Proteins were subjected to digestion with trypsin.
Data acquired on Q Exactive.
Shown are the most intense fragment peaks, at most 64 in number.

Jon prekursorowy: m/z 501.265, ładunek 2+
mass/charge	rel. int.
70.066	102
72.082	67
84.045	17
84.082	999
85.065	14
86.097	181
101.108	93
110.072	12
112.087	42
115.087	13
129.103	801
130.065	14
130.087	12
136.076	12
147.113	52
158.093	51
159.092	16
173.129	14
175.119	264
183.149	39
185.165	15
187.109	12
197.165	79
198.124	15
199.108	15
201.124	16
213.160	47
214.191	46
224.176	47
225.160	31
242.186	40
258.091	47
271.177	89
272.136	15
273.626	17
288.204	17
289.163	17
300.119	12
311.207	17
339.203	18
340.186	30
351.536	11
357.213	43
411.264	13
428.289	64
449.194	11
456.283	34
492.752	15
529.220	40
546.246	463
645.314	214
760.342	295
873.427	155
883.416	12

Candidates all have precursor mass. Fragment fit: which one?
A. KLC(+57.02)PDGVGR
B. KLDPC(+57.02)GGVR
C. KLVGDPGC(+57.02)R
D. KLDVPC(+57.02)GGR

Answer: D

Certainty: 0.99
Matched peaks:
- imm. K-NH3, 84.082
- y5, 546.246
- y7, 760.342
- y1, 175.119
- y6, 645.314
- imm. L/I, 86.097
- y8, 873.427
- imm. P, 70.066
- a1, 101.108
- imm. V, 72.082
- a4, 428.289
- y1-NH3, 158.093
- internal-PC(+57.02), 258.091
- b2-H2O, 224.176
- a2, 214.191
- b3, 357.213
- imm. R-NH3, 112.087
- b2, 242.186
- y5-NH3, 529.220
- b4, 456.283
- b2-NH3, 225.160
- b3-NH3, 340.186
- b3-H2O, 339.203
- y5 2+, 273.626
- y3, 289.163
- y3-NH3, 272.136
- p-NH3 2+, 492.752
- y4, 449.194